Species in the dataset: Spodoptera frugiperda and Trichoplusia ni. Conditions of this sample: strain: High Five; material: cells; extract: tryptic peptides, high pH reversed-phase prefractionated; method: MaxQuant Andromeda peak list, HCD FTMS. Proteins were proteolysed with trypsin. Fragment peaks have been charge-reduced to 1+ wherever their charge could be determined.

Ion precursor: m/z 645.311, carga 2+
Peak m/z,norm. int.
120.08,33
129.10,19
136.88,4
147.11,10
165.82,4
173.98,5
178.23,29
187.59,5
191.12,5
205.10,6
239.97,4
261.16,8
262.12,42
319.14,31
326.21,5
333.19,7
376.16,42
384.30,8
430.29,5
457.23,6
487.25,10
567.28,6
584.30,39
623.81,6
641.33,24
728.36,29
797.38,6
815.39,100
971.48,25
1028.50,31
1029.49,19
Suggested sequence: (+43.01)-AFGGVSSGPPENK
How sure: fairly confident, 90%
Theoretical neutral mass: 1288.6048 Da; Protein: Very long-chain specific acyl-CoA dehydrogenase, mitochondrial (LOC113500974, A0A7E5WBC8); Precursor neutral mass: 1288.607 Da
Assignments:
y8	815.39
b4	376.16
b2	262.12
y5	584.30
immonium F	120.08
y11	1028.50
b3	319.14
y7	728.36
y10	971.48
y6	641.33
y1-H2O	129.10
y1	147.11
y4	487.25
y2	261.16
int. FG	205.10
y5-NH3	567.28
y8-H2O	797.38